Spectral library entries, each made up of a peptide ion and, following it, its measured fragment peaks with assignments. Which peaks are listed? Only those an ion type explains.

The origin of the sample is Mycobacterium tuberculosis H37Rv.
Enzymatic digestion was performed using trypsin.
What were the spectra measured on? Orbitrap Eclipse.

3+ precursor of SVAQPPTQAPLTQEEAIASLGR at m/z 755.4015
159.1124 85 a2
175.1189 100 y1
187.1077 74 b2
258.1453 29 b3
424.2205 27 QPPT internal
432.2577 46 y4
495.2582 63 PPTQA internal
503.2955 94 y5
616.3784 55 y6
687.4147 58 y7
816.4595 40 y8
880.4583 28 b9
940.0049 44 y18++
945.4957 53 y9
1073.5640 35 y10
1174.6071 26 y11
1384.7451 25 y13
Estimated probability: 99%

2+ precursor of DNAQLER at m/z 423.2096
112.0870 13 imm. R-NH3
158.0925 22 y1-NH3
175.1187 100 y1
212.0671 16 b2-H2O
230.0786 39 b2
283.1049 12 b3-H2O
301.1158 18 b3
304.1610 24 y2
417.2469 71 y3
527.2954 14 y4-H2O
528.2828 47 y4-NH3
545.3079 27 y4
616.3444 61 y5
Estimated probability: 98%

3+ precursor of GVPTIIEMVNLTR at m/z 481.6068
129.1021 43 a2
157.0972 5 b2
158.0925 3 y1-NH3
171.1130 11 PT-CO internal
175.1191 16 y1
181.0974 20 PT-H2O internal
187.1441 5 TI-CO internal
197.1286 9 VP internal
199.1079 17 PT internal
199.1808 6 II-CO internal
214.1192 4 VN internal
215.1393 4 TI internal
225.1231 3 IE-H2O internal
227.1760 3 II internal
243.1353 5 IE internal
259.1402 8 y2-NH3
276.1675 16 y2
294.1819 24 PTI-H2O internal
312.1928 19 PTI internal
356.2191 3 IIE internal
374.1749 2 IEM internal
389.2521 21 y3
425.2781 11 PTII internal
486.2688 16 y4-NH3
503.2957 100 y4
554.3199 24 PTIIE internal
585.3370 7 y5-NH3
602.3643 36 y5
685.3588 11 PTIIEM internal
733.4051 24 y6
844.4431 3 y7-H2O
845.4257 3 y7-NH3
862.4492 27 y7
975.5320 23 y8
1088.6166 13 y9
1189.6627 9 y10
Estimated probability: 99%

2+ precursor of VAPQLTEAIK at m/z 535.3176
129.1022 5 y1-H2O
130.0861 4 y1-NH3
143.1180 9 a2
147.1129 7 y1
171.1129 5 b2
198.1241 3 PQ-CO internal
226.1190 15 PQ internal
260.1969 3 y2
331.2357 3 y3
339.2037 6 PQL internal
392.7317 2 y7-H2O++
415.2207 2 LTEA internal
440.2523 2 PQLT internal
441.7520 13 y8-NH3++
450.2649 100 y8++
460.2784 2 y4
485.7833 3 y9++
561.3250 9 y5
569.2944 2 PQLTE internal
640.3315 8 PQLTEA internal
656.4053 2 y6-H2O
674.4092 27 y6
784.4570 2 y7-H2O
785.4423 5 y7-NH3
802.4679 16 y7
899.5197 24 y8
970.5552 2 y9
Estimated probability: 99%

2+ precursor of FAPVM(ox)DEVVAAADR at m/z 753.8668
120.0804 47 imm. F
175.1183 36 y1
191.1169 13 a2
361.1832 21 y3
503.2628 20 y5
602.3234 35 y6
612.8158 32 y12-CH4SO++
644.8101 100 y12++
680.3262 22 y13++
701.3957 22 y7
830.4253 21 y8
945.4595 54 y9
1028.4973 51 y10-CH4SO
1092.4950 35 y10
1191.5594 30 y11
1224.6193 17 y12-CH4SO
Estimated probability: 99%